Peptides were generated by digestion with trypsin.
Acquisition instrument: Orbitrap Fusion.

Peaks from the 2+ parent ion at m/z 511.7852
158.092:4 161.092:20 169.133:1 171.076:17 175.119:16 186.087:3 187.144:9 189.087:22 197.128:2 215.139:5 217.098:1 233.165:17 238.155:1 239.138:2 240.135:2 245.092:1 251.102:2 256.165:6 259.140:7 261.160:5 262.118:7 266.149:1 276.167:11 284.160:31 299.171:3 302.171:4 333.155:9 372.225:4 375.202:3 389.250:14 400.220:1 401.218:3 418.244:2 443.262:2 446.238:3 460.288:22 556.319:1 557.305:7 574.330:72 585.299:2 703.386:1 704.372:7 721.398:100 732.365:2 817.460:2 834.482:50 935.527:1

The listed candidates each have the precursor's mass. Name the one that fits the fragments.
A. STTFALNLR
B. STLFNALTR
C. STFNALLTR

B, i.e. STLFNALTR.

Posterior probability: 99%
Marked peaks: y1-NH3 = 158.09 | a2 = 161.09 | b2-H2O = 171.08 | y1 = 175.12 | int. NA = 186.09 | int. TL-CO = 187.14 | b2 = 189.09 | int. TL-H2O = 197.13 | int. TL = 215.14 | int. LF-CO = 233.17 | y2-NH3 = 259.14 | int. LF = 261.16 | int. FN = 262.12 | y2 = 276.17 | b3-H2O = 284.16 | int. NAL = 299.17 | b3 = 302.17 | int. FNA = 333.16 | y3-NH3 = 372.23 | int. LFN = 375.20 | y3 = 389.25 | int. NALT = 400.22 | y4-NH3 = 443.26 | int. LFNA = 446.24 | y4 = 460.29 | y5-H2O = 556.32 | y5-NH3 = 557.31 | y5 = 574.33 | y6-H2O = 703.39 | y6-NH3 = 704.37 | y6 = 721.40 | y7-NH3 = 817.46 | y7 = 834.48 | y8 = 935.53